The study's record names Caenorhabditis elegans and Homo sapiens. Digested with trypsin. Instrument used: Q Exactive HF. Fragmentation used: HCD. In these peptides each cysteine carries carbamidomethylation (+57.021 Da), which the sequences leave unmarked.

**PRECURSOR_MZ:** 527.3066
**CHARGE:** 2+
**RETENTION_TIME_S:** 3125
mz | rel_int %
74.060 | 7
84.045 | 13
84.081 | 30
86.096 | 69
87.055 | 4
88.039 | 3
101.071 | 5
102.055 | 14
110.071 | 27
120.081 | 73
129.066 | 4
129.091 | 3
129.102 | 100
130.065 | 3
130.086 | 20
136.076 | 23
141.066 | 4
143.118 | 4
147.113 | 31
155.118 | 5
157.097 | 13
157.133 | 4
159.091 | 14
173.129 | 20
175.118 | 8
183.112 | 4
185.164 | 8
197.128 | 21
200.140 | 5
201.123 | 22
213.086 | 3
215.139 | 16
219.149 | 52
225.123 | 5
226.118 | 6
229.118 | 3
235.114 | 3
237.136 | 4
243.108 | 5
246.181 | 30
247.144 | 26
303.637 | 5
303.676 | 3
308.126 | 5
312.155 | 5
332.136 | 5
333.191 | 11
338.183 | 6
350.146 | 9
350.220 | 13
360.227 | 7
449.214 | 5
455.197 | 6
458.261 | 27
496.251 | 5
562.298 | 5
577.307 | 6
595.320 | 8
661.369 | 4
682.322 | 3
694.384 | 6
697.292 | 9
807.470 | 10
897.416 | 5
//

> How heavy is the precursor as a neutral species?
The m/z less the proton mass (1.00728), all multiplied by 2, is 1052.599 Da.

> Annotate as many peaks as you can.
84.081 → imm. K-NH3
86.096 → imm. L/I
88.039 → imm. D
110.071 → imm. H
120.081 → imm. F
129.102 → y_1-H2O
130.086 → y_1-NH3
147.113 → y_1
213.086 → internal PD
219.149 → a_2
237.136 → internal VH
246.181 → y_2
247.144 → b_2
312.155 → internal PDV
350.146 → internal HPD
350.220 → internal LVH
360.227 → b_3
449.214 → internal VHPD
458.261 → y_4
577.307 → y_5-H2O
595.320 → y_5
694.384 → y_6
807.470 → y_7

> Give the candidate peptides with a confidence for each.
FVLVHPDVK - 99%

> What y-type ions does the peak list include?
y1, y2, y4, y5, y6 and y7.

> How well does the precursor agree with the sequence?
-3.1 ppm, based on a calculated m/z of 527.3082.

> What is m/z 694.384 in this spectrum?
That peak, m/z 694.384, is y_6: the last 6 residues (VHPDVK), charge 1+.

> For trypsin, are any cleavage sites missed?
No missed sites.